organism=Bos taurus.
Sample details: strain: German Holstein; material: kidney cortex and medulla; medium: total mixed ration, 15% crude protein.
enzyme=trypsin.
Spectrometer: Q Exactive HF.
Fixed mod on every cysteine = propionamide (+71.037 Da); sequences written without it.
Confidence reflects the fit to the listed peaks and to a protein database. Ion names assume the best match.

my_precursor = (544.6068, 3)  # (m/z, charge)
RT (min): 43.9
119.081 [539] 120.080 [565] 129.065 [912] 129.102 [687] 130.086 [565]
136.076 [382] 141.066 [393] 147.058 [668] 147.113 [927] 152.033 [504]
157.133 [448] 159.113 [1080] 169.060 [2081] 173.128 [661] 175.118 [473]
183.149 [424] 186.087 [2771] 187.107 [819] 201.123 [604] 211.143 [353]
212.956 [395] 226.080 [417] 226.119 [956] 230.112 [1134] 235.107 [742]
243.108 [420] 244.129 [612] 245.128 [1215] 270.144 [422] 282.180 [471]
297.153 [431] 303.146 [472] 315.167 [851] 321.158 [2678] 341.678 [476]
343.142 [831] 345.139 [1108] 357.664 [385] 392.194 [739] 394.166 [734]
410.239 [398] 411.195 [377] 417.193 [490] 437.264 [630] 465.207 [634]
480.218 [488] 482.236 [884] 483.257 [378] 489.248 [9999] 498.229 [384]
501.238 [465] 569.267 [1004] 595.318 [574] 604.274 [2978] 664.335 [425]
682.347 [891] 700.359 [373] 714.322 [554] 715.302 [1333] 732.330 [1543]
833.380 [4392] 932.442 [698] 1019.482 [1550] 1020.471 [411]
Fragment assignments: y1 147.113, y2 321.158, y3 392.194, y4 489.248, y4^2 245.128, y5 604.274, y6 732.330, y7 833.380, y7^2 417.193, y8 932.442, y9 1019.482, b2 186.087, b3 243.108, b8 700.359, y1-H2O 129.102, y1-NH3 130.086, y2-H2O 303.146, y6-H2O 714.322, y6-NH3 715.302, y6-H2O^2 357.664, y9-H2O^2 501.238, b2-NH3 169.060, b3-NH3 226.080, b5-H2O 411.195, b6-H2O 482.236, b7-H2O 595.318, b8-H2O 682.347, internal SV-CO 159.113, internal LS-CO 173.128, internal SV 187.107, internal LS 201.123, internal GSV-H2O 226.119, internal TQ 230.112, internal GSV 244.129, internal GSVA 315.167, internal PAC 343.142, internal TQD 345.139
Likeliest peptide: GQGSVALSVTQDPACK
Confidence in the match: very strong
Next best: none found
Mods: only the fixed ones | Calculated monoisotopic mass: 1630.7985 Da | Precursor mass error: +0.1 ppm | Matched intensity: 78% | Backbone bonds with an ion: 11 of 15 | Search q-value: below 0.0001 | Source protein: 3-hydroxyanthranilate 3,4-dioxygenase (HAAO, Q0VCA8) | Taxon: Bos taurus | Neutral mass: 1630.799 Da | Order taken from the database: G1-Q2, S4-L7